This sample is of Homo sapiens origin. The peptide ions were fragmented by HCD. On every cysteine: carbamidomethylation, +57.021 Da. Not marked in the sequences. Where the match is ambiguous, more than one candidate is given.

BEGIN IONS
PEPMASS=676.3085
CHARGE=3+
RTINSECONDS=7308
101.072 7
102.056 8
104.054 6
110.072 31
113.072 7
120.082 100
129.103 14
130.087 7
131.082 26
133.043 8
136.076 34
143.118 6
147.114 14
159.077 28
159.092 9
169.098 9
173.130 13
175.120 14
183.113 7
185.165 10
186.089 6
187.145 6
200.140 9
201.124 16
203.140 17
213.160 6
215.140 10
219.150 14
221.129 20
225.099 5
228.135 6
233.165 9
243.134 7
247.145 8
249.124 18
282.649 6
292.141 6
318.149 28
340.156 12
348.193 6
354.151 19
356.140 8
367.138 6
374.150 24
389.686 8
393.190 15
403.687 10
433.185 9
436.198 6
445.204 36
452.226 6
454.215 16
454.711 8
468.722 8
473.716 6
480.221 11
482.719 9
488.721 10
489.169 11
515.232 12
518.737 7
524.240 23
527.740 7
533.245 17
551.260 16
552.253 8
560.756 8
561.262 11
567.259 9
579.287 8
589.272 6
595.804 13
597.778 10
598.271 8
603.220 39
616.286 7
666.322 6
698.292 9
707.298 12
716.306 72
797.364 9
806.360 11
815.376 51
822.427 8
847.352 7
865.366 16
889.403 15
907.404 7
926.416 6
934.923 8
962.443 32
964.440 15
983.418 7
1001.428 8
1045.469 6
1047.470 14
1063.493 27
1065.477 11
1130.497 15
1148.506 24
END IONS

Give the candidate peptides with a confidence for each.
ASPGHTPGCVTFVLNDHSM - 0.90

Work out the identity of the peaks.
374.150: y3, 603.220: y5, 716.306: y6, 815.376: y7, 962.443: y8, 1063.493: y9, 934.923: y17++, 159.077: b2, 551.260: b6, 865.366: b9, 433.185: b9++, 964.440: b10, 482.719: b10++, 1065.477: b11, 533.245: b11++, 356.140: y3-H2O, 698.292: y6-H2O, 797.364: y7-H2O, 1045.469: y9-H2O, 926.416: y17-NH3++, 847.352: b9-H2O, 473.716: b10-H2O++, 1047.470: b11-H2O, 524.240: b11-H2O++, 597.778: b12-H2O++, 131.082: a2, 228.135: a3, 173.130: internal-VT-CO, 183.113: internal-VT-H2O, 185.165: internal-VL-CO, 201.124: internal-VT, 213.160: internal-VL, 219.150: internal-FV-CO, 221.129: internal-TF-CO, 225.099: internal-HS, 247.145: internal-FV, 249.124: internal-TF, 292.141: internal-PGH, 348.193: internal-VTF, 367.138: internal-NDH, 393.190: internal-PGHT, 480.221: internal-LNDH, 515.232: internal-PGCVT, 104.054: imm. M, 110.072: imm. H, 120.082: imm. F, 133.043: imm. C(cam)